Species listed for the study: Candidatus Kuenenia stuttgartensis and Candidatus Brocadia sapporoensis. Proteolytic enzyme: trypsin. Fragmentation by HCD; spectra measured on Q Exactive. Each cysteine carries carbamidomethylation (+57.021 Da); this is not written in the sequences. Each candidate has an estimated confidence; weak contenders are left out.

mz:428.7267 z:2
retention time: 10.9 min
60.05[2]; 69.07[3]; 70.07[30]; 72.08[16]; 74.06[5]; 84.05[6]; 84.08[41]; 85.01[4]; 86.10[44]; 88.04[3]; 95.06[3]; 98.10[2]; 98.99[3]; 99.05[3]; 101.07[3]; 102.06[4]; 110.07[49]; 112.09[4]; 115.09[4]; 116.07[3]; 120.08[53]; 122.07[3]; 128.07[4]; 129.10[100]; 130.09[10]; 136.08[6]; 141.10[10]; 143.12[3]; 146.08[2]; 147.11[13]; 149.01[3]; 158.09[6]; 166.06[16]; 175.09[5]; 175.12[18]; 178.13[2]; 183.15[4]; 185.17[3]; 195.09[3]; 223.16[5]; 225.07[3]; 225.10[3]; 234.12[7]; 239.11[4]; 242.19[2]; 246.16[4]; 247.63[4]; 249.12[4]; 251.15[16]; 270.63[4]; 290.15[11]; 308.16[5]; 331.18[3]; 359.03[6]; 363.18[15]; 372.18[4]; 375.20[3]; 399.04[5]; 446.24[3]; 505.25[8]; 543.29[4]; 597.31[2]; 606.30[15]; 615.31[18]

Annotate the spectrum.
60.05	imm. S
74.06	imm. T
86.10	imm. L/I
110.07	imm. H
112.09	imm. R-NH3
158.09	y1-NH3
175.12	y1
223.16	a2
251.15	b2
363.18	y6-H2O++
372.18	y6++
505.25	y4
606.30	y5

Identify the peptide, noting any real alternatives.
* IHTWGSR 90%